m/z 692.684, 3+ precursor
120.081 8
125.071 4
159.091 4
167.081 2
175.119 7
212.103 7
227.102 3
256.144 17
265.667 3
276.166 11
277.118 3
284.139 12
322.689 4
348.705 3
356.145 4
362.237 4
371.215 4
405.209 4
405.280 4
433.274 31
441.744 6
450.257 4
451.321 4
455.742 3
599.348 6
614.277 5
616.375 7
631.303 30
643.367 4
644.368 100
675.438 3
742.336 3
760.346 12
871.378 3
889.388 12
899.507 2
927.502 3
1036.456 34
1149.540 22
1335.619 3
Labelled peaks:
644.368	b4+
1036.456	y8+
433.274	b2+
631.303	y5+
1149.540	y9+
256.144	int. PW-CO
889.388	y7+
284.139	int. PW
760.346	y6+
276.166	y2+
120.081	imm F
212.103	int. PN
175.119	y1+
616.375	a4+
614.277	y5-NH3+
362.237	b1+
159.091	imm W
356.145	int. EEP
405.209	y3+
405.280	a2+
227.102	int. EP
277.118	int. FE
742.336	y6-H2O+
871.378	y7-H2O+
1335.619	y10+
927.502	b6+
899.507	a6+
First choice: [+304.2071]-GAPNPWLFEEPEETR
Est. probability: 99%
Alternative assignments: nothing close
Elemental formula: C88[13C]7H139N21[15N]2O29; Share of listed intensity explained: 88%; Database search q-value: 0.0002; Source protein: Syntaxin-8 (STX8, Q9UNK0); Organism: Homo sapiens; Precursor neutral mass: 2075.030 Da; Order not shown by the fragments: P3-N4, P11-E12

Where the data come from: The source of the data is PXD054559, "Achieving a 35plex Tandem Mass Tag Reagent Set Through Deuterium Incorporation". The sample comes from Homo sapiens. Recorded for this sample: material: cells. Enzyme: trypsin. The experiment used HCD for fragmentation.